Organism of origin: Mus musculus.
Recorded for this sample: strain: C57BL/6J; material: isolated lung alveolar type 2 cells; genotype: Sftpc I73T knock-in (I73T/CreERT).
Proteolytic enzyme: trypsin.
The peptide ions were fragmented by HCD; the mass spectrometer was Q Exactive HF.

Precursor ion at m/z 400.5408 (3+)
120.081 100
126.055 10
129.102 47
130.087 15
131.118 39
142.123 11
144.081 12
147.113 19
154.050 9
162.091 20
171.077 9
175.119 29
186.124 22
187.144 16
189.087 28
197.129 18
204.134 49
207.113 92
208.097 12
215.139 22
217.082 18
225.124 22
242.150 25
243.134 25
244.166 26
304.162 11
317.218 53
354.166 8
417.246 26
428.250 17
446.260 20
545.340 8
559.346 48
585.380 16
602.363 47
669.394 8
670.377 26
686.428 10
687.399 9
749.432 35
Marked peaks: y(1) (175.12); y(2) (304.16); y(3) (417.25); y(4) (545.34); y(5) (602.36); y(6) (749.43); a(2) (207.11); internal-GKLE (428.25); imm(F) (120.08)
First choice: SFSEFGKLER (0.99)
Modified residues: none
Precursor error: +1.9 ppm
Intensity explained: 35%
Bond coverage: 6 of 9
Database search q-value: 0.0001
Source protein: Heterogeneous nuclear ribonucleoprotein Q (Hnrnpr, Q8VHM5)
Protein positions: 360-369
Taxon: Mus musculus
Stretches of unproven order: S1-E4